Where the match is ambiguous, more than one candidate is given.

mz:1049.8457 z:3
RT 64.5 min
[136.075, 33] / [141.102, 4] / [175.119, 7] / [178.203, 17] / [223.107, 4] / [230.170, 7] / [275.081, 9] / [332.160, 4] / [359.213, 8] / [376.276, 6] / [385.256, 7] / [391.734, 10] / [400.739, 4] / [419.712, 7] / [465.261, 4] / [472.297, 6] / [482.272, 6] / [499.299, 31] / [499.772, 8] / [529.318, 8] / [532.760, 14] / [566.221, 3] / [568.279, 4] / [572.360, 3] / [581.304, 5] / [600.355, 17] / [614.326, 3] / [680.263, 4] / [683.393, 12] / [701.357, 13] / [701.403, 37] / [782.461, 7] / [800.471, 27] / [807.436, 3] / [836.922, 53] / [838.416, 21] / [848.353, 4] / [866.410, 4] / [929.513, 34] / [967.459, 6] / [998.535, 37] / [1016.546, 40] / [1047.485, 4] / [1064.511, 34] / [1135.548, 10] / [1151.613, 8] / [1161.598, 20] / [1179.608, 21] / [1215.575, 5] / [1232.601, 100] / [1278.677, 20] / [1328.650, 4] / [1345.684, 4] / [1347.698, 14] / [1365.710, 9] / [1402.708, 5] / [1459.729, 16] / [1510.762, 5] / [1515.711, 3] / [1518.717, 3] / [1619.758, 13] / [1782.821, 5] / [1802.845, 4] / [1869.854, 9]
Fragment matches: 175.119 (y1 +R), 385.256 (y3 +PL), 499.299 (y4 +N), 614.326 (y5 +D), 701.357 (y6 +S), 838.416 (y7 +H), 419.712 (y7^2), 967.459 (y8 +E), 1064.511 (y9 +P), 532.760 (y9^2), 1135.548 (y10 +A), 568.279 (y10^2), 1232.601 (y11 +P), 1345.684 (y12 +L), 1402.708 (y13 +G), 1459.729 (y14 +G), 1619.758 (y15 +C(cam)), 1782.821 (y16 +Y), 1869.854 (y17 +S), 359.213 (b1 +(tmt)-E), 472.297 (b2 +L), 529.318 (b3 +G), 600.355 (b4 +A), 701.403 (b5 +T), 800.471 (b6 +V), 929.513 (b7 +E), 1016.546 (b8 +S), 1179.608 (b9 +Y), 1278.677 (b10 +V), 1365.710 (b11 +S), 1802.845 (b15), 482.272 (y4-NH3), 1047.485 (y9-NH3), 1215.575 (y11-NH3), 1328.650 (y12-NH3), 683.393 (b5-H2O), 782.461 (b6-H2O), 998.535 (b8-H2O), 1161.598 (b9-H2O), 1347.698 (b11-H2O), 1510.762 (b12-H2O), 572.360 (a4), 1151.613 (a9), 275.081 (int C(cam)GG), 566.221 (int PEHSD), 680.263 (int PEHSDN), 136.075 (imm(Y)), 230.170 (tag ion)
Proposed peptide: (tmt)-ELGATVESYVSYC(cam)GGLPAPEHSDNPLR (prob. 99%)
Modifications: a TMT 6/10/11-plex tag on the N-terminus and carbamidomethylation on C13; Elemental formula: C134[13C]4H212N35[15N]O46S; Calculated mass: 3146.5182 Da; Precursor error: -0.9 ppm; Explained intensity: 84%; Cleavages seen: 25 of 26; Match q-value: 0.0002; Taxon: Mus musculus; Neutral mass: 3146.515 Da

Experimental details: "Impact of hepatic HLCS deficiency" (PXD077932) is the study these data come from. Sample from Mus musculus. The sample was digested using trypsin. The fragmentation method was HCD, and the measurements were made on Orbitrap Fusion Lumos.